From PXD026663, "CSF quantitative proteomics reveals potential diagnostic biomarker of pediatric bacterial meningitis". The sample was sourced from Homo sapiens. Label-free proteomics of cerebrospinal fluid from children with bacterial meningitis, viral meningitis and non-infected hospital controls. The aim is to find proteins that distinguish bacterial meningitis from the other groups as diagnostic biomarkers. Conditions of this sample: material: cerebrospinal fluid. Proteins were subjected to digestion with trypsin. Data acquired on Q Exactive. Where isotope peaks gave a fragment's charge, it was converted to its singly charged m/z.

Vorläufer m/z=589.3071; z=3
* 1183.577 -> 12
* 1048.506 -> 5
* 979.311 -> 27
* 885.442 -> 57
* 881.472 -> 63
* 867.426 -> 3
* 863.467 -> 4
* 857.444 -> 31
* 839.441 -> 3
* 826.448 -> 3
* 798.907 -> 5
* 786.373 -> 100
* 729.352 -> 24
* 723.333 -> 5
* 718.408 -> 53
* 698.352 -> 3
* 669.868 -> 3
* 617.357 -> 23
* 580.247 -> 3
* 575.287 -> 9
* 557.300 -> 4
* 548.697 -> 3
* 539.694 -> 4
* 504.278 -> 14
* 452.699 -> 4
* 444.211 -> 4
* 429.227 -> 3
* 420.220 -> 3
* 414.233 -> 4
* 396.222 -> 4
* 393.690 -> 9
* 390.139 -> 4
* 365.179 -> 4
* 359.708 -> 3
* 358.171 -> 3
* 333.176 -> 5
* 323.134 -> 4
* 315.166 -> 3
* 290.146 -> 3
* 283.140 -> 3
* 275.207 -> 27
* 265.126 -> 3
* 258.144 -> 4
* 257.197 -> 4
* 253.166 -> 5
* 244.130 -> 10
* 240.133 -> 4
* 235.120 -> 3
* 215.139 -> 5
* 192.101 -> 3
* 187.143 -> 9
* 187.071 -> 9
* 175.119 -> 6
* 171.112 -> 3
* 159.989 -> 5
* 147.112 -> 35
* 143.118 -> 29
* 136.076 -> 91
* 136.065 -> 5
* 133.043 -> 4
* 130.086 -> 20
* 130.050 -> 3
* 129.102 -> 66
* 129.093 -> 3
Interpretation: LRTE[Carbamidomethyl]GDGVYTLNDKK [very low, 30%]; [Carbamidomethyl]-LRTEGDGVYTLNDKK [very low, 20%]; LRTEGD[Carbamidomethyl]GVYTLNDKK [very low, 20%]
Peaks accounted for for the leading candidate:
129.102,y1-H2O
130.086,y1-NH3
136.076,imm. Y
147.112,y1
187.143,int(TL-CO)
215.139,int(TL)
244.130,y4-NH3^2
253.166,b2-NH3
257.197,y2-H2O
275.207,y2
358.171,int(NDK)
359.708,y6^2
365.179,b6^2
393.690,b7^2
444.211,int(TLND)
504.278,y4
557.300,b4
617.357,y5
718.408,y6
729.352,b6
786.373,b7
857.444,a8
863.467,y7-H2O
867.426,b8-H2O
881.472,y7
885.442,b8
1048.506,b9